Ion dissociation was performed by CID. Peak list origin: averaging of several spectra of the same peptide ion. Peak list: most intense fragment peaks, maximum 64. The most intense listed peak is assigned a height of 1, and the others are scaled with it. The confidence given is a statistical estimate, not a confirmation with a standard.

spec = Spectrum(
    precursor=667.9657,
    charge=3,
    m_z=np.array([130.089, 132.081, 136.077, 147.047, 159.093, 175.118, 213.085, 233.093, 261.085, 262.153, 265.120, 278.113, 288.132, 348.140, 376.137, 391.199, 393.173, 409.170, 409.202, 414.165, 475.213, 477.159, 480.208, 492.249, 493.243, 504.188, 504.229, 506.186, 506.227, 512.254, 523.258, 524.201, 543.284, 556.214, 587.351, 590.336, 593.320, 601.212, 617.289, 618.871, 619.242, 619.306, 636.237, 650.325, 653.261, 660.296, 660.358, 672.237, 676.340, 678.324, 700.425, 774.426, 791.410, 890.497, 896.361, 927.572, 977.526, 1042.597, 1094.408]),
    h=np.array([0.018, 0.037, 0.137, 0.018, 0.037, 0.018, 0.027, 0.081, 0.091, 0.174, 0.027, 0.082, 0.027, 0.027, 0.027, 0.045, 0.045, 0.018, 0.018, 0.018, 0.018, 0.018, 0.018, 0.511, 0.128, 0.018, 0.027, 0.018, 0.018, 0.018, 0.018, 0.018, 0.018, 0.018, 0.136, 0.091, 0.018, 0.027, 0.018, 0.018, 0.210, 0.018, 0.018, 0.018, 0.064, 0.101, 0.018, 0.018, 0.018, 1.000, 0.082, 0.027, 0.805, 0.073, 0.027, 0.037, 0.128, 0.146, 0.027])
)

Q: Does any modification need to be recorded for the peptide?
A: Nope.

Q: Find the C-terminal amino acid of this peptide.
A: R, that is, arginine.

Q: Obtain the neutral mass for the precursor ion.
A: First m/z − 1.00728, then × 3: 2000.875 Da.

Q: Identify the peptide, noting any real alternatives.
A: YNPDYQDESVLWTESR
Posterior probability: 99%

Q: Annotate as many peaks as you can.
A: 175.118 -> y1 +R, 262.153 -> y2 +S, 391.199 -> y3 +E, 492.249 -> y4 +T, 678.324 -> y5 +W, 791.410 -> y6 +L, 890.497 -> y7 +V, 977.526 -> y8 +S, 278.113 -> b2 +YN, 653.261 -> b5 +PDY, 896.361 -> b7 +QD, 475.213 -> y4-NH3, 660.296 -> y5-H2O, 261.085 -> b2-NH3, 636.237 -> b5-NH3, 1094.408 -> b9-H2O, 213.085 -> PD internal, 288.132 -> WT internal, 619.242 -> PDYQD internal, 136.077 -> immonium Y, 159.093 -> immonium W

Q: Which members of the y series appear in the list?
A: y1, y2, y3, y4, y5, y6, y7 and y8.